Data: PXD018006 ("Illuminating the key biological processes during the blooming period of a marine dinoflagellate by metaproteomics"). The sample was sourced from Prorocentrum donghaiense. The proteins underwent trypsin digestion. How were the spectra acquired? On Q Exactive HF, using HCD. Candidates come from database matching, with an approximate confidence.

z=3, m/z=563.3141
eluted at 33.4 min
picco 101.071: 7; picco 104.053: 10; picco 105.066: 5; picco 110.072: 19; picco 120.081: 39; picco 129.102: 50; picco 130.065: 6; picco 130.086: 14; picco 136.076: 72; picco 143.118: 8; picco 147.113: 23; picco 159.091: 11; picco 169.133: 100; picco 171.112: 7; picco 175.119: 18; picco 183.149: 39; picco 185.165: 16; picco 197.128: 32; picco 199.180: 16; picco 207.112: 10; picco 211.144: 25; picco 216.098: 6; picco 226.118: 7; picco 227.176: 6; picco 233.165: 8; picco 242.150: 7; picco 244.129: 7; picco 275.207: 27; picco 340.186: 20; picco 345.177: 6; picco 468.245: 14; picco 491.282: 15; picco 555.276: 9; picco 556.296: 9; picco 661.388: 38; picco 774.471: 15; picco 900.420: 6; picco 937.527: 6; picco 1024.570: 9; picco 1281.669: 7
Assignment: PVPLEQSYIGITDKK, firm
Mods: none; Calculated monoisotopic mass: 1686.9192 Da; Error: +0.7 ppm; Backbone bonds with an ion: 9 of 14; Measured neutral mass: 1686.920 Da; Residues the ladder does not order: P1-V2, P3-L4, E5-Q6, G10-I11, T12-D13
Fragment ions: y1 147.113 | y2 275.207 | y4 491.282 | y6 661.388 | y7 774.471 | y8 937.527 | y9 1024.570 | y11 1281.669 | b2 197.128 | y1-H2O 129.102 | y1-NH3 130.086 | a2 169.133 | internal IG-CO 143.118 | internal IG 171.112 | internal PL-CO 183.149 | internal PL 211.144 | internal QS 216.098 | internal DK 244.129 | internal PLE 340.186 | internal TDK 345.177 | internal PLEQ 468.245 | internal PLEQS 555.276 | imm Q 101.071 | imm Y 136.076